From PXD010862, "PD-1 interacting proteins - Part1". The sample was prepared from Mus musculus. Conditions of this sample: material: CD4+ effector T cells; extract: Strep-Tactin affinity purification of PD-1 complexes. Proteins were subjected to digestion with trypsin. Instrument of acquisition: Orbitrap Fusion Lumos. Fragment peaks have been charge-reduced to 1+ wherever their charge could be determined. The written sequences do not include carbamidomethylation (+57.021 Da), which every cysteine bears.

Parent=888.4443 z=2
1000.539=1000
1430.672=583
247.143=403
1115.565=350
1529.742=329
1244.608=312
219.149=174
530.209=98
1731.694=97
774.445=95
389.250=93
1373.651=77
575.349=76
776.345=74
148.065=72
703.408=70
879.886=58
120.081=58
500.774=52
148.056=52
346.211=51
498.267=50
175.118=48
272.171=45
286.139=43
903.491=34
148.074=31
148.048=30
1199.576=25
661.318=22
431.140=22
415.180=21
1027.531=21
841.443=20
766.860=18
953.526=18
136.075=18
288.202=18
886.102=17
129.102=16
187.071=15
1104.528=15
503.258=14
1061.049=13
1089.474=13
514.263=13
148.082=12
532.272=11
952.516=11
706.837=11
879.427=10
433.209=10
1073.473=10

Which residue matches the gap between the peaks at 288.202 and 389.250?
With a residue mass of 101.048, threonine (T) matches the gap of 101.048.

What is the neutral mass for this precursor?
From (m/z − 1.00728) × 2 we get 1774.874 Da.

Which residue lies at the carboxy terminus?
The residue is arginine (R).

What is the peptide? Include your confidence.
VFVGEEDPEAQSVTLR
P(correct): 99%
Also possible: none close

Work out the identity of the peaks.
1000.539 y9, 1430.672 y13, 247.143 b2, 1115.565 y10, 1529.742 y14, 1244.608 y11, 219.149 a2, 774.445 y7, 389.250 y3, 1373.651 y12, 575.349 y5, 776.345 b7, 703.408 y6, 120.081 F immonium, 500.774 y9^2, 346.211 b3, 175.118 y1, 286.139 internal-VGE, 903.491 y8, 661.318 b6, 431.140 internal-GEED, 415.180 internal-VGEE, 288.202 y2, 187.071 internal-GE, 514.263 b5-H2O, 532.272 b5, 706.837 y13-H2O^2, 433.209 internal-FVGE, 1073.473 b10

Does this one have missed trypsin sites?
None present.